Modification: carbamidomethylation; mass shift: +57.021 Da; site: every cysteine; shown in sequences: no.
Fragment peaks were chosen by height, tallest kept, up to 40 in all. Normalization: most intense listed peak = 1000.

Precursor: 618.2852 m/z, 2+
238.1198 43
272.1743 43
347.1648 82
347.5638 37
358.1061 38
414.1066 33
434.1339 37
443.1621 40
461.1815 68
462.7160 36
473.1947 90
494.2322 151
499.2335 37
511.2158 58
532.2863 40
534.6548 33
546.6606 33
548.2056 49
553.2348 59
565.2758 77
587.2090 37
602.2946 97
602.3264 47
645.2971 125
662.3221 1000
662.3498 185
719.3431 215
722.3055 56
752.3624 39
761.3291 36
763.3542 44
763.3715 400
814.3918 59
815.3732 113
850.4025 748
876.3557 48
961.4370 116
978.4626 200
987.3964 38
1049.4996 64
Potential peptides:
1) DAAQSTPAFGDR (0.99)
Mods: none
Calculated monoisotopic mass: 1234.5578 Da
Mass error: -1.6 ppm
Explained intensity: 64%
Cleavages seen: 8 of 11
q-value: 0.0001
Observed mass: 1234.556 Da
Assignments: {"y6+": 662.32, "y8+": 850.40, "y7+": 763.37, "y9+": 978.46, "y4+": 494.23, "y6-NH3+": 645.30, "y9-NH3+": 961.44, "b5+": 473.19, "y3+": 347.16, "y5+": 565.28, "y10+": 1049.50}

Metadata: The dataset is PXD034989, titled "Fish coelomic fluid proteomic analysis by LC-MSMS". Enzyme: trypsin. What were the spectra measured on? timsTOF Pro.